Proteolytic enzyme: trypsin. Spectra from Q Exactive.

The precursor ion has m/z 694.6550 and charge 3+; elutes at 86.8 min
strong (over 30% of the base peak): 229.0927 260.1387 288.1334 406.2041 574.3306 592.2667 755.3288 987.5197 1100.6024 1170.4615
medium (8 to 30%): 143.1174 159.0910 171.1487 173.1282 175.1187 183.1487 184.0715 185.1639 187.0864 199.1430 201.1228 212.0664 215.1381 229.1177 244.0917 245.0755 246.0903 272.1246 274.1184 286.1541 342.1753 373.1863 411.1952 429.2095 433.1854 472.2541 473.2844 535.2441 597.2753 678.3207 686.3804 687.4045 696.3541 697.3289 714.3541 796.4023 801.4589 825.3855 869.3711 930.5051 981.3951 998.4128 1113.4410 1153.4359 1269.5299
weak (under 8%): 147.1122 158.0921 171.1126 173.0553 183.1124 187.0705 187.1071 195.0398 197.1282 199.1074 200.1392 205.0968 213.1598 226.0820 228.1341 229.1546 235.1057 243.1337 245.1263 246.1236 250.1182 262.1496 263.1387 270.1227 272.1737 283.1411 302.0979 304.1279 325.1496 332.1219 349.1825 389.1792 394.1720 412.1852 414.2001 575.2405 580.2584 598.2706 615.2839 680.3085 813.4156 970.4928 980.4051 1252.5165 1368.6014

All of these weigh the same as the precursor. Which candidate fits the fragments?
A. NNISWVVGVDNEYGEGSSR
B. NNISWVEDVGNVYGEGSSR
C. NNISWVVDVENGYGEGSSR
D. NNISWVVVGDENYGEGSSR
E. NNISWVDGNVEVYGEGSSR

Answer: D

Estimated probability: 0.99
Labelled peaks: 158.0921 y1-NH3+, 159.0910 immonium W, 171.1487 int(VV-CO), 173.0553 int(GD), 173.1282 int(IS-CO), 175.1187 y1+, 183.1124 int(IS-H2O), 187.0705 int(GE), 199.1430 int(VV), 200.1392 int(NI-CO), 201.1228 int(IS), 212.0664 b2-NH3+, 226.0820 int(EN-H2O), 228.1341 int(NI), 229.0927 b2+, 244.0917 int(EN), 245.0755 int(DE), 245.1263 y2-NH3+, 246.1236 int(SW-CO), 262.1496 y2+, 272.1246 int(VGD), 274.1184 int(SW), 286.1541 int(WV), 302.0979 int(GDE), 325.1496 b3-NH3+, 342.1753 b3+, 349.1825 y3+, 373.1863 int(SWV), 389.1792 y4-NH3+, 406.2041 y4+, 411.1952 b4-H2O+, 412.1852 b4-NH3+, 429.2095 b4+, 472.2541 int(SWVV), 535.2441 y5+, 575.2405 y6-NH3+, 592.2667 y6+, 597.2753 b5-H2O+, 615.2839 b5+, 697.3289 b6-NH3+, 714.3541 b6+, 755.3288 y7+, 796.4023 b7-NH3+, 813.4156 b7+, 869.3711 y8+, 980.4051 y9-H2O+, 981.3951 y9-NH3+, 998.4128 y9+, 1113.4410 y10+, 1153.4359 y11-NH3+, 1170.4615 y11+, 1252.5165 y12-NH3+, 1269.5299 y12+, 1368.6014 y13+